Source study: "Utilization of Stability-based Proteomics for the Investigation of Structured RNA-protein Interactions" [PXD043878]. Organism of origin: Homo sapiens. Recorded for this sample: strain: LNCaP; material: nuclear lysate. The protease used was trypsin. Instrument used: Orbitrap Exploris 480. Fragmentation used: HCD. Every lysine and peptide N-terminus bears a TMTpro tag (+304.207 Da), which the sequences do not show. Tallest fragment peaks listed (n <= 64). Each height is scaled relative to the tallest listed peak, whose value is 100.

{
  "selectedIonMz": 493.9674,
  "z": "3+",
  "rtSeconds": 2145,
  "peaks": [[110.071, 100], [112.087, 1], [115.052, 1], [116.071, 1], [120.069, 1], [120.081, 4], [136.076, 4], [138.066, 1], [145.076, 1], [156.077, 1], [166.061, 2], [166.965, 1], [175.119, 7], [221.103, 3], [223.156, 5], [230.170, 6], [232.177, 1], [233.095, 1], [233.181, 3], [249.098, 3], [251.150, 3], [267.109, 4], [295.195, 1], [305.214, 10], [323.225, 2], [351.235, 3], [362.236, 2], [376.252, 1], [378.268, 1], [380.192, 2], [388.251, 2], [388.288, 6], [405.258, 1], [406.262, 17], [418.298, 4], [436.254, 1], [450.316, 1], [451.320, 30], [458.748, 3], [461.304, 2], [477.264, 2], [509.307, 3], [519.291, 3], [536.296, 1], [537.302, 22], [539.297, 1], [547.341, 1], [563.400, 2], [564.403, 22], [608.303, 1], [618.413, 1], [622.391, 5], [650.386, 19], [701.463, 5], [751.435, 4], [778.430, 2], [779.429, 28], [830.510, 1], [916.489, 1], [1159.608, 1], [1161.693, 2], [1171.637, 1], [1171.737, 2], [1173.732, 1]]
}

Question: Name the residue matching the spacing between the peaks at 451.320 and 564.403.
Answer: The residue mass of leucine or isoleucine (L/I) is 113.084, which matches the gap of 113.083.

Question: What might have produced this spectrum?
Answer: TMLEHLK (confidence 99%)

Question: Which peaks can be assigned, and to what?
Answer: 110.071: imm(H), 451.320: y1, 779.429: b4, 537.302: b2, 564.403: y2, 650.386: b3, 406.262: b1, 305.214: cleaved tag, 622.391: a3, 701.463: y3, 223.156: internal HL-CO, 267.109: internal EH, 751.435: a4, 251.150: internal HL, 249.098: internal EH-H2O, 458.748: b5++, 519.291: b2-H2O, 509.307: a2, 351.235: y3++, 380.192: internal LEH, 916.489: b5, 378.268: a1, 830.510: y4

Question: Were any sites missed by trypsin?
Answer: None present.

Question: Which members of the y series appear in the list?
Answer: y1, y2, y3 and y4.

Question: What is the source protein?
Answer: Zinc finger protein 687 (ZNF687, Q8N1G0), residues 872 to 878.

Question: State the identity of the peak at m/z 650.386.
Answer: Ion: b3. m/z: 650.386. Corresponds to the first 3 residues (TML), charge 1+.